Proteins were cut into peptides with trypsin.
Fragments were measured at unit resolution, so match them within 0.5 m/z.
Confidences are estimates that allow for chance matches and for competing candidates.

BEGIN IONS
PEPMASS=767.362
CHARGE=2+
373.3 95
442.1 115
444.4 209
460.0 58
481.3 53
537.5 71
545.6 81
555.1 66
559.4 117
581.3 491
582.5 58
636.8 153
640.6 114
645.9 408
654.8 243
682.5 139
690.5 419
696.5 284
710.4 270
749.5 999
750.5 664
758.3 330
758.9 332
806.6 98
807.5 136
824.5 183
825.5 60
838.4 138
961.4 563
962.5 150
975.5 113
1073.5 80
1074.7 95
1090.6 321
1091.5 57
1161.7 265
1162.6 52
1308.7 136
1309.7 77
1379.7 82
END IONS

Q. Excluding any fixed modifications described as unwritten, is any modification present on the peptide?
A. Yes. To report: a heavy SILAC label on K13.

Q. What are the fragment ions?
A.
373.3	y3 +FAK(+8.01)
444.4	y4 +A
559.4	y5 +D
696.5	y6 +H
824.5	y7 +Q
961.4	y8 +H
481.3	y8^2
1074.7	y9 +I
1161.7	y10 +S
645.9	y11^2 +E
710.4	b6
838.4	b7 +Q
975.5	b8 +H
1090.6	b9 +D
1308.7	b11 +AF
1379.7	b12 +A
690.5	b12^2
807.5	y7-NH3
442.1	b4-H2O
1073.5	b9-NH3
581.3	y10^2 or b10^2
758.3	p-H2O^2
825.5	y7 isotope
962.5	y8 isotope
1091.5	b9 isotope
1162.6	y10 isotope
1309.7	b11 isotope

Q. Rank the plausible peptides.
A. NEESIHQHDAFAK(+8.01)
Est. probability: 99%
Other possibilities: n/a